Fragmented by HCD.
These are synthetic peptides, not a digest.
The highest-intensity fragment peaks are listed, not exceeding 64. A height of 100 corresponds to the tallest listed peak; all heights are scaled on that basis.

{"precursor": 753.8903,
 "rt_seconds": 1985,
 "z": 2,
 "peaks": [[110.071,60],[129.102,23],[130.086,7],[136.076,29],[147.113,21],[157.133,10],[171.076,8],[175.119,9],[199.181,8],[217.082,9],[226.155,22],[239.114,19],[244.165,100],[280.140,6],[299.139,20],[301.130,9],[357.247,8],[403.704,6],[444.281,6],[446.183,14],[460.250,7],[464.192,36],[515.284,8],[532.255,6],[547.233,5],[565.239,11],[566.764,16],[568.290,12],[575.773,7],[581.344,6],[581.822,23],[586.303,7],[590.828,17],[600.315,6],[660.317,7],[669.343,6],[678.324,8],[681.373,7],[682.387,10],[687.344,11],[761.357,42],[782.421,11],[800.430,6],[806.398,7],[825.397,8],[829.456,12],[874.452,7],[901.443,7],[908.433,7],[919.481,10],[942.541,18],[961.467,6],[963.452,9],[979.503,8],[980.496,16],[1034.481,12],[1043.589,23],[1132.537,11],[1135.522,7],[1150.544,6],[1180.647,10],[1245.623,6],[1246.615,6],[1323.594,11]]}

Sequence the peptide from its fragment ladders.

Since the precursor at m/z 753.8903 has charge 2+, its neutral mass is 1505.766 Da.

Beginning at water plus a proton (19.018), read the y ions from the C-terminus:
y1 147.113: +128.095 = K
y2 244.165: +97.052 = P
y3 357.247: +113.082 = L/I
y4 444.281: +87.034 = S
y5 581.344: +137.063 = H
y6 682.387: +101.043 = T
y7 829.456: +147.069 = F
y8 942.541: +113.085 = L/I
y9 1043.589: +101.048 = T
y10 1180.647: +137.058 = H
What remains between the final y ion and the whole peptide (MH+)? 326.13 = maybe Y + Y

Here is the b series, read from the N-terminus and starting from a proton (1.007):
b 464.192: +463.185 = unidentified residues
b 565.239: +101.047 = T
b 678.324: +113.085 = L/I
b 825.397: +147.073 = F

The steps fix [gap 326.13]HTLFTHSLPK, where a mass stands for residues that they leave open. Leu and Ile weigh the same, so both are written L.

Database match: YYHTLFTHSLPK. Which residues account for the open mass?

YY accounts for the 326.13 gap (calc. 326.127).
Its calculated mass is 1505.767 Da, and the precursor gives 1505.766.

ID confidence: 99%
Peak identities: 147.113 [y1]; 244.165 [y2]; 357.247 [y3]; 444.281 [y4]; 581.344 [y5]; 682.387 [y6]; 829.456 [y7]; 942.541 [y8]; 1043.589 [y9]; 1180.647 [y10]; 590.828 [y10 2+]; 464.192 [b3]; 565.239 [b4]; 678.324 [b5]; 825.397 [b6]; 532.255 [b8 2+]; 575.773 [b9 2+]; 129.102 [y1-H2O]; 130.086 [y1-NH3]; 226.155 [y2-H2O]; 581.822 [y10-H2O 2+]; 446.183 [b3-H2O]; 547.233 [b4-H2O]; 660.317 [b5-H2O]; 908.433 [b7-H2O]; 566.764 [b9-H2O 2+]; 299.139 [a2]; 239.114 [int HT]; 301.130 [int YH]; 110.071 [Imm-H]; 136.076 [Imm-Y]